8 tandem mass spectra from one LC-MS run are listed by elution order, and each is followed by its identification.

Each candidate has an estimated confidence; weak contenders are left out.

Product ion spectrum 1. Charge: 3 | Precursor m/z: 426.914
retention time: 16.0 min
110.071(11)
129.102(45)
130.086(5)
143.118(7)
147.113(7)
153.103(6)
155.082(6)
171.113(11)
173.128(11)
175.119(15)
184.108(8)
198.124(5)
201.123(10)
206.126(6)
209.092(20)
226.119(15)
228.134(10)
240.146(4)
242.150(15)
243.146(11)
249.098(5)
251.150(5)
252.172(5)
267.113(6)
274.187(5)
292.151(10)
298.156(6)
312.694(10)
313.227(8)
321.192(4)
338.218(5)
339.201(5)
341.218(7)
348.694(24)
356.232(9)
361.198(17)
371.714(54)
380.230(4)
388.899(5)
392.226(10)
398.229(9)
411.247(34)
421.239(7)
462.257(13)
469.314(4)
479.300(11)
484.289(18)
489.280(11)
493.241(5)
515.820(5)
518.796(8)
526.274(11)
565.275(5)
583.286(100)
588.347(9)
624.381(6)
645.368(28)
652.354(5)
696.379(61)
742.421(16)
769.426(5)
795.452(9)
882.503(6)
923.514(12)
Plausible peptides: {"NKLGAVIGDHVR": "confident"}
Modifications: none | Calculated mass: 1277.7204 Da
Peaks accounted for: y6 696.379, y3 411.247, y6²⁺ 348.694, b5 484.289, LGA internal 242.150, y1 175.119, b2-NH3 226.119, y9²⁺ 462.257, y9 923.514, y4 526.274, b2 243.146, immonium H 110.071, LG internal 171.113, y5²⁺ 292.151, GAV internal 228.134, y7 795.452, y7²⁺ 398.229, b3 356.232, y10²⁺ 518.796, LGAV internal 341.218, parent-NH3³⁺ 421.239, LG-CO internal 143.118, y3²⁺ 206.126, y2 274.187, b3-H2O 338.218, y11³⁺ 388.899, b4-H2O²⁺ 198.124, b3-NH3 339.201

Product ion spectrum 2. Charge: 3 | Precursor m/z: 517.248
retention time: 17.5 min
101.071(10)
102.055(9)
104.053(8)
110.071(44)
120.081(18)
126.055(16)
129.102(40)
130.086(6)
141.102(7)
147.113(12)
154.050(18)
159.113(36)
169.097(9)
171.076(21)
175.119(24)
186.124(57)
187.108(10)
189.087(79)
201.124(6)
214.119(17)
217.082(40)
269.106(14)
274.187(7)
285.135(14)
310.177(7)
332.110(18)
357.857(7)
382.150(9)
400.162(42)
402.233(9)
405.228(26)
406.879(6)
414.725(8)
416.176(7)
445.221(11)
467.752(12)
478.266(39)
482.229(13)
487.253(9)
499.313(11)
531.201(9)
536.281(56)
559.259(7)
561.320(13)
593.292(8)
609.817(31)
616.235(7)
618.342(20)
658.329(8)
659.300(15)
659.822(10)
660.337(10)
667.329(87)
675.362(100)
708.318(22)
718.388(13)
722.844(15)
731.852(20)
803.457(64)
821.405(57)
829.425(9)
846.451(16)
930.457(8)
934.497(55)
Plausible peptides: {"SEDFHMKGGGVMVR": "confident"}
Modifications: none | Calculated mass: 1548.7177 Da
Peaks accounted for: y7 675.362, y12²⁺ 667.329, a2 189.087, y8 803.457, KG internal 186.124, y10²⁺ 536.281, y9 934.497, immonium H 110.071, DFH internal 400.162, b2 217.082, y11²⁺ 609.817, y3 405.228, y1 175.119, y13²⁺ 731.852, y6 618.342, immonium F 120.081, b3 332.110, GGV internal 214.119, y13-H2O²⁺ 722.844, HM internal 269.106, FH internal 285.135, y5 561.320, y9²⁺ 467.752, y12³⁺ 445.221, DFHM internal 531.201, y8²⁺ 402.233, immonium E 102.055, immonium M 104.053, y7-NH3 658.329, FHM internal 416.176, y2 274.187, b5 616.235, y11³⁺ 406.879

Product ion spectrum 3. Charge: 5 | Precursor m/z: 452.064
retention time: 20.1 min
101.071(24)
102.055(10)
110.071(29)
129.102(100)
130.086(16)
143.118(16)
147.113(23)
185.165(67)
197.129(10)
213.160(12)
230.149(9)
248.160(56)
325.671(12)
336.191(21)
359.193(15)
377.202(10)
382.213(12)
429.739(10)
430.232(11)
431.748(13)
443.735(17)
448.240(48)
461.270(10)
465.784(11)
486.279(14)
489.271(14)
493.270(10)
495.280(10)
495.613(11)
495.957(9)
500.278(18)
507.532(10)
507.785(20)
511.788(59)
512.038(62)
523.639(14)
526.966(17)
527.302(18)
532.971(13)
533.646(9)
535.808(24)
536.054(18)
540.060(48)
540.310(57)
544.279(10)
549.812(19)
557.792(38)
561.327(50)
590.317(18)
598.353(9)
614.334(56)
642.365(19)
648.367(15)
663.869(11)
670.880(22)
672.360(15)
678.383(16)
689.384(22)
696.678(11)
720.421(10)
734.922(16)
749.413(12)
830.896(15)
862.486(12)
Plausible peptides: {"VILREHNVHVELKQIAETK": "confident"}
Modifications: none | Calculated mass: 2255.2750 Da
Peaks accounted for: y1-H2O 129.102, a2 185.165, y2 248.160, y5 561.327, y4 448.240, immonium H 110.071, immonium Q 101.071, y1 147.113, y6 689.384, y6-H2O²⁺ 336.191, b9²⁺ 549.812, y1-NH3 130.086, y6-NH3 672.360, y3-H2O 359.193, y11²⁺ 648.367, b7²⁺ 431.748, b2 213.160, b7 862.486, y4-H2O 430.232, y8²⁺ 465.784, b11²⁺ 663.869, immonium E 102.055, y3 377.202, y2-H2O 230.149

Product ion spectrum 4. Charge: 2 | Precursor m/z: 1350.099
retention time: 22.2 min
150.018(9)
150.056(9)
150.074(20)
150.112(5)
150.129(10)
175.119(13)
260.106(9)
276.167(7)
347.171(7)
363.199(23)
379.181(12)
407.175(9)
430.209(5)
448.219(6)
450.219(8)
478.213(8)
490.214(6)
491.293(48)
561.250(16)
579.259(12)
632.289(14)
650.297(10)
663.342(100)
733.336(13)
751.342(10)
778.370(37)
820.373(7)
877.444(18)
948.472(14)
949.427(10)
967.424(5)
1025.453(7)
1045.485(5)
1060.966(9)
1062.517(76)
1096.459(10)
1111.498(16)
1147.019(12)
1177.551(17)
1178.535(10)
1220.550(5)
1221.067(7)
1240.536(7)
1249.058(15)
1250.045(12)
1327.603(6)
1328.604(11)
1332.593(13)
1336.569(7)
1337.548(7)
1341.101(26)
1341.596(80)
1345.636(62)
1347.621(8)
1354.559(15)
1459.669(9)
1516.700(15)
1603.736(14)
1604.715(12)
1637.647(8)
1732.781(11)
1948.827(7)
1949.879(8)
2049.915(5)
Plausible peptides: {"AMGFATATSEESGNPADNAVDGDKSTR": "confident"}
Modifications: none | Calculated mass: 2698.1777 Da
Peaks accounted for: y6 663.342, parent-NH3²⁺ 1341.596, y10 1062.517, y13 1345.636, y4 491.293, y7 778.370, parent-H2O²⁺ 1341.101, y3 363.199, y8 877.444, y11 1177.551, y22²⁺ 1111.498, b6-H2O 561.250, y25²⁺ 1249.058, y15 1516.700, b14 1354.559, y16 1603.736, y9 948.472, b7-H2O 632.289, y1 175.119, b8-H2O 733.336, y23²⁺ 1147.019, a4 379.181, b6 579.259, y13-NH3 1328.604, y17 1732.781, b7 650.297, b8 751.342, b11 1096.459, b4 407.175, y14 1459.669, y21²⁺ 1060.966, b3 260.106, b5 478.213, a5 450.219, b9-H2O 820.373, b14-NH3 1337.548, y2 276.167, y20²⁺ 1025.453, y19 1948.827, y24²⁺ 1220.550, y20 2049.915, y10-NH3 1045.485, b10 967.424

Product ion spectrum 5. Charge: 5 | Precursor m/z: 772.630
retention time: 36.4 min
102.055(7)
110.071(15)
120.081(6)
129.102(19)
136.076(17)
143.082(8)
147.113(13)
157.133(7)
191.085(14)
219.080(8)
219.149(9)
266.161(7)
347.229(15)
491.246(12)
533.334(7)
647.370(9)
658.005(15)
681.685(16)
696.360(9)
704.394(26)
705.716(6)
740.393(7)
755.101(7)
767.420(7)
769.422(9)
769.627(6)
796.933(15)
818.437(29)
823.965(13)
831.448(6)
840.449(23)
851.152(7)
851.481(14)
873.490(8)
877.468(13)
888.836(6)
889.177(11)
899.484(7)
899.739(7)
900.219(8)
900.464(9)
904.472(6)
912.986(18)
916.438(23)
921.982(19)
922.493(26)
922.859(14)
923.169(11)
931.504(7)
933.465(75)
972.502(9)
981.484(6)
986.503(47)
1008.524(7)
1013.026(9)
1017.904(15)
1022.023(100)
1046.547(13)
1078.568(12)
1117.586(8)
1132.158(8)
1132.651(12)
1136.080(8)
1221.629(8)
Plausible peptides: {"HKAMDLIGDLTLCGKPILGHVIAIKPGHGPNTELTAK": "fairly confident"}
Modifications: none | Calculated mass: 3858.1012 Da
Peaks accounted for: y1-H2O 129.102, immonium H 110.071, y25³⁺ M+1 851.481, y16²⁺ 823.965, y1 147.113, y22²⁺ M+1 1132.651, b9²⁺ 491.246, y26³⁺ M+1 889.177, y19³⁺ 647.370, b6 696.360, y12 1221.629, y22²⁺ 1132.158, y17²⁺ 873.490, y25³⁺ 851.152, b2 266.161, immonium E 102.055, y15²⁺ 767.420, y22³⁺ 755.101, b9 981.484, y26³⁺ 888.836
Apparently also in the isolation window: SMANGLRELKHELLSYEAIDNGNSVTVK (4+), giving b2 219.080, y3 347.229, y5 533.334, y7 704.394, y8 818.437, y9 933.465, y10 1046.547, y11 1117.586

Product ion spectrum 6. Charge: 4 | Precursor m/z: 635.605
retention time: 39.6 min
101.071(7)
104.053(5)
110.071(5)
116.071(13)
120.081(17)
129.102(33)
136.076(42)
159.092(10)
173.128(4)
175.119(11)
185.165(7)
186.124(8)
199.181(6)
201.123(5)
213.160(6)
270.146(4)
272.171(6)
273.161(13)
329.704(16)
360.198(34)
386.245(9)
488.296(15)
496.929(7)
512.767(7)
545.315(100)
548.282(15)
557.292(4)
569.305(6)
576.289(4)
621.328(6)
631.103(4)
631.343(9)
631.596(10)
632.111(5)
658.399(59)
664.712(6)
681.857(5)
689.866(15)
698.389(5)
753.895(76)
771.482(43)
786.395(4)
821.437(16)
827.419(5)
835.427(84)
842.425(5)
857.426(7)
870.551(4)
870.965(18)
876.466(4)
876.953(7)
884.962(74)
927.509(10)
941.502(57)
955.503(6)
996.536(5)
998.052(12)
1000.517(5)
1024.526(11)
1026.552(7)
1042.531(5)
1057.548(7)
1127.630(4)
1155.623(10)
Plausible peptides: {"RLYDANGFTRIAQYVLLGKGGAR": "fairly confident"}
Modifications: none | Calculated mass: 2538.3819 Da
Peaks accounted for: y6 545.315, b14²⁺ 835.427, b13²⁺ 753.895, b15²⁺ 884.962, y7 658.399, b16²⁺ 941.502, y8 771.482, immonium Y 136.076, y4 360.198, immonium F 120.081, y7²⁺ 329.704, b12²⁺ 689.866, b4 548.282, y5 488.296, y6²⁺ 273.161, b17²⁺ 998.052, y1 175.119, parent-NH3⁴⁺ M+1 631.596, parent-NH3⁴⁺ 631.343, y8²⁺ 386.245, GK internal 186.124, immonium Q 101.071, b18²⁺ 1026.552, VL-CO internal 185.165, y19³⁺ 664.712, VL internal 213.160, parent-H2O⁴⁺ 631.103, y9 870.551, b14³⁺ 557.292

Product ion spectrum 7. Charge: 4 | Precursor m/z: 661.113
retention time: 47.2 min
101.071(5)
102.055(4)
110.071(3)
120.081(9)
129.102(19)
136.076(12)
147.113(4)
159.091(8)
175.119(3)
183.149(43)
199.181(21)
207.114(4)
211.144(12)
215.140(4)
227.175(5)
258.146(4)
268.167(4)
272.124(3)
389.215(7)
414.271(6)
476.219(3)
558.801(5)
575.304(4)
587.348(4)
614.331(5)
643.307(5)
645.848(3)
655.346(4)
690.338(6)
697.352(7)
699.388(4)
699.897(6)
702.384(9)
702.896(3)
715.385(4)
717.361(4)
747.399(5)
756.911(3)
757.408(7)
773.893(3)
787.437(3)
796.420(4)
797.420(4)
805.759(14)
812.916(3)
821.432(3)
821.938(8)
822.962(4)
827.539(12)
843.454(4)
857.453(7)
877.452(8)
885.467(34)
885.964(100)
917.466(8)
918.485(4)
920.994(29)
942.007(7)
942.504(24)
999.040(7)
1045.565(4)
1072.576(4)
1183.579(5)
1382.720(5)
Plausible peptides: {"LLGDVFGVPEKAAEAVKNIDEAVTR": "fairly confident"}
Modifications: none | Calculated mass: 2640.4123 Da
Peaks accounted for: y17²⁺ 920.994, a2 199.181, y23³⁺ 805.759, immonium F 120.081, b7 702.384, y8 917.466, y19²⁺ 999.040, y6 690.338, y17³⁺ 614.331, b2 227.175, y20²⁺ 1072.576, y24³⁺ 843.454, y9 1045.565, y20³⁺ 715.385, immonium E 102.055, GDV internal 272.124, y1 175.119

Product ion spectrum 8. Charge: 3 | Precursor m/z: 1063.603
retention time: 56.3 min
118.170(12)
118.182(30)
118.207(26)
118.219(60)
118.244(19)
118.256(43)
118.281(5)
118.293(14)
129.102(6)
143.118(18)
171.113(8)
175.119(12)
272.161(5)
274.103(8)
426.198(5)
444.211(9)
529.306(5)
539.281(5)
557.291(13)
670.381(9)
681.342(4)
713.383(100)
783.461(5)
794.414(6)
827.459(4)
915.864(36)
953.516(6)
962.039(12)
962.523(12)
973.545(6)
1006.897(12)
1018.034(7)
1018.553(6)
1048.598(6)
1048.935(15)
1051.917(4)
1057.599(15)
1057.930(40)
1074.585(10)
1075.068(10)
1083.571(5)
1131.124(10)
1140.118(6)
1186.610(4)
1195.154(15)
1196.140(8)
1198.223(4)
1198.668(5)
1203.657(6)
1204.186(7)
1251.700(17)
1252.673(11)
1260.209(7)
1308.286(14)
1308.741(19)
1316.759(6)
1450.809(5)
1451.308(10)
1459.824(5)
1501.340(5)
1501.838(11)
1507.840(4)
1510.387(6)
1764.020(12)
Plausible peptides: {"GITGDILLQLLELRLDNVVYRLGFSNTR": "fairly confident"}
Modifications: none | Calculated mass: 3187.7717 Da
Peaks accounted for: y12²⁺ 713.383, parent-NH3³⁺ 1057.930, a2 143.118, y21-NH3²⁺ 1251.700, parent-H2O³⁺ 1057.599, y20-NH3²⁺ 1195.154, b6 557.291, y1 175.119, y26³⁺ 1006.897, b16 1764.020, y16²⁺ 962.039, y26-NH3²⁺ M+1 1501.838, y25-NH3²⁺ M+1 1451.308, y19-NH3²⁺ 1131.124, y18-NH3²⁺ 1074.585, b7 670.381, b5 444.211, TGD internal 274.103, b2 171.113, y17-NH3²⁺ 1018.034, y21²⁺ 1260.209, y20²⁺ 1203.657, y16-NH3²⁺ 953.516, y7 794.414, y22²⁺ 1316.759, b3 272.161, b5-H2O 426.198, y26-NH3²⁺ 1501.340, b8 783.461, b6-H2O 539.281, y25-NH3²⁺ 1450.809, b27²⁺ 1507.840, y6 681.342

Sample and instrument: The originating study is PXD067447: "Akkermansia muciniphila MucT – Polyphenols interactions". Sample source (organism): Akkermansia muciniphila ATCC BAA-835. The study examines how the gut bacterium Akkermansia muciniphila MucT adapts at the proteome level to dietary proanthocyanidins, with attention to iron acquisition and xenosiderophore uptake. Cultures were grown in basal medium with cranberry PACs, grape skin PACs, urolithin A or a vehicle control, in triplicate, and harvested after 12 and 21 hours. The sample: strain: MucT (ATCC BAA-835); material: cells; medium: basal medium; treatment: vehicle control; time: 12 h. The protease used was trypsin. MS/MS on Orbitrap Exploris 480, fragmentation by HCD.